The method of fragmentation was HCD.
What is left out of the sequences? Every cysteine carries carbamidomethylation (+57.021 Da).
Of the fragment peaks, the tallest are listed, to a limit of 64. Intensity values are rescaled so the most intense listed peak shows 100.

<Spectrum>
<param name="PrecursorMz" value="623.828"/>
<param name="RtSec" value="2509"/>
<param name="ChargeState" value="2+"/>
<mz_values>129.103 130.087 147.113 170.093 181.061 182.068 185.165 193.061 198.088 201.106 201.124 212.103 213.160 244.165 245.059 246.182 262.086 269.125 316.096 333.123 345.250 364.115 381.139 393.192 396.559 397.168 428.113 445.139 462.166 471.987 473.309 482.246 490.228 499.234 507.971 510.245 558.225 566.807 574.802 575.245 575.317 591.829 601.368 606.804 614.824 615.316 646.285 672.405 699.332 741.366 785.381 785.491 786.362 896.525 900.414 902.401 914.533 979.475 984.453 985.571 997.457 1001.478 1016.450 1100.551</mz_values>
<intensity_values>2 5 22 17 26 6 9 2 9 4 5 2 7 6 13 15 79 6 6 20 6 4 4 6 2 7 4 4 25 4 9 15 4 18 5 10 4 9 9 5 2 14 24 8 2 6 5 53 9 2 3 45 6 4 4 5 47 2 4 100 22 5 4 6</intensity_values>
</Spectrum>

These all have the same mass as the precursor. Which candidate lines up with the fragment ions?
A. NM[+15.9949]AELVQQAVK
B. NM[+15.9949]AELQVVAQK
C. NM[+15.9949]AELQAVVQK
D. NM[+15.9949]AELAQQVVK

Option D, NM[+15.9949]AELAQQVVK. The b and y ion matches total 13 for A, 11 for B, 12 for C and 18 for D.

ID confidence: near certain
Annotation: 147.113 [y1], 246.182 [y2], 345.250 [y3], 473.309 [y4], 601.368 [y5], 672.405 [y6], 785.491 [y7], 914.533 [y8], 985.571 [y9], 566.807 [y10(2+)], 262.086 [b2], 333.123 [b3], 462.166 [b4], 575.245 [b5], 646.285 [b6], 902.401 [b8], 1001.478 [b9], 1100.551 [b10], 129.103 [y1-H2O], 130.087 [y1-NH3], 896.525 [y8-H2O], 198.088 [b2-CH4SO], 245.059 [b2-NH3], 269.125 [b3-CH4SO], 316.096 [b3-NH3], 445.139 [b4-NH3], 558.225 [b5-NH3], 984.453 [b9-NH3], 591.829 [parent-CH4SO(2+)], 614.824 [parent-H2O(2+)], 615.316 [parent-NH3(2+)]